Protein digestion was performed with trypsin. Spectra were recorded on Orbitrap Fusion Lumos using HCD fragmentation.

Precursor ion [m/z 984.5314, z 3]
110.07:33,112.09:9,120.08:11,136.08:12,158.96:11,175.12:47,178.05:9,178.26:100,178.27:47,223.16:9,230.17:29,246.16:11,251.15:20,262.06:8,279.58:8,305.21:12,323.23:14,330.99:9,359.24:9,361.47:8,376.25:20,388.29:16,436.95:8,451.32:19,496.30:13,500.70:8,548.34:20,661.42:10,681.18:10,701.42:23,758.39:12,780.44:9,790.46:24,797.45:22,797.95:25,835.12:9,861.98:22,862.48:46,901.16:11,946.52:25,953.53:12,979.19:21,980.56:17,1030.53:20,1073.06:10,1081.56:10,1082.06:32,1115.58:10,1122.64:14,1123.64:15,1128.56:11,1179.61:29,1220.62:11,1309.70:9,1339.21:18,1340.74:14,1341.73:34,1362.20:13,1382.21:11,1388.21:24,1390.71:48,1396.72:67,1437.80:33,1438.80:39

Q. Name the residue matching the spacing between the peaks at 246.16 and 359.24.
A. It works out to 113.08, which fits leucine or isoleucine (L/I) (residue mass 113.08).

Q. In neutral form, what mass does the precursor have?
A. 2950.572 Da, from (m/z − 1.00728) × 3.

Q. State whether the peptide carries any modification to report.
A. Yes, record a TMTpro tag on K2.

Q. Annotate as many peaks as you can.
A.
* 110.07 = imm(H)
* 112.09 = imm(R-NH3)
* 120.08 = imm(F)
* 136.08 = imm(Y)
* 175.12 = y1
* 246.16 = y2
* 305.21 = intact tag
* 359.24 = y3
* 496.30 = y4
* 548.34 = b2
* 661.42 = b3
* 780.44 = y7
* 790.46 = b4
* 797.45 = y15^2+
* 797.95 = y15^2+ iso1
* 861.98 = y16^2+
* 953.53 = b5
* 980.56 = y9
* 1073.06 = y19-NH3^2+
* 1081.56 = y19^2+
* 1122.64 = y11
* 1123.64 = y11 iso1
* 1340.74 = y13
* 1437.80 = y14
* 1438.80 = y14 iso1

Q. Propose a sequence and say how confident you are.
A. DK(tmtpro)LEYFEERPFAAASIGQVHLAR
Probability: 0.99

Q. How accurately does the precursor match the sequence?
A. The calculated m/z equals 984.5281; accordingly, the error equals +3.3 ppm.